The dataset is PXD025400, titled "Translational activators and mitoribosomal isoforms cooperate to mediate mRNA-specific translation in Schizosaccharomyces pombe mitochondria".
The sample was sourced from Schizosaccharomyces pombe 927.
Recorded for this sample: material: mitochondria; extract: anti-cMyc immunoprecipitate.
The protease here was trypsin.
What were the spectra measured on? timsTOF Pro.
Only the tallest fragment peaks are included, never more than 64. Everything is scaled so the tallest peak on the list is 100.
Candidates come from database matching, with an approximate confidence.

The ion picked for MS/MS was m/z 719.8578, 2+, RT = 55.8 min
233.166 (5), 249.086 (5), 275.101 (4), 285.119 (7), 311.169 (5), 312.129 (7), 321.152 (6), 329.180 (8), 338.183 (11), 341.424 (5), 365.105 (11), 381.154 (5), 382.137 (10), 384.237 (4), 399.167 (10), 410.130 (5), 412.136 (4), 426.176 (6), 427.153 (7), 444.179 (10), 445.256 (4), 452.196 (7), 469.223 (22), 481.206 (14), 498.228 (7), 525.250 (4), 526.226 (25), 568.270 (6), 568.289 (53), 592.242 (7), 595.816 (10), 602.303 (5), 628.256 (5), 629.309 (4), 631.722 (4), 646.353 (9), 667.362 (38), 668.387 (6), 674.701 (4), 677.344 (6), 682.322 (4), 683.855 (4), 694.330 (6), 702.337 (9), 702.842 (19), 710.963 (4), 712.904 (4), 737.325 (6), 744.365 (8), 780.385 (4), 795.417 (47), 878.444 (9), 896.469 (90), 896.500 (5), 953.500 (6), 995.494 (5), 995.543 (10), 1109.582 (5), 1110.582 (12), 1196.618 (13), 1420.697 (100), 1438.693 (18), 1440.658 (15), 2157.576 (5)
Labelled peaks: [(338.183, "y(2)"), (469.223, "y(3)"), (568.289, "y(4)"), (667.362, "y(5)"), (795.417, "y(6)"), (896.469, "y(7)"), (995.543, "y(8)"), (1109.582, "y(9)"), (1196.618, "y(10)"), (444.179, "b(4)"), (321.152, "y(2)-NH3"), (452.196, "y(3)-NH3"), (878.444, "y(7)-H2O"), (312.129, "b(3)-H2O"), (426.176, "b(4)-H2O"), (427.153, "b(4)-NH3"), (525.250, "b(5)-H2O"), (526.226, "b(5)-NH3"), (329.180, "internal VTQ")]
Possible sequences:
1. QNSNVTQVVMYR	99%
PTMs: none
Error: -1.7 ppm
Share of listed intensity explained: 48%
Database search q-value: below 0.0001
Source protein: Cytochrome c oxidase assembly factor 1 (coa1, O14320)
Position in protein: 148-159
Species: Schizosaccharomyces pombe
Observed mass: 1437.701 Da
Residues the ladder does not order: Q1-N2, Y11-R12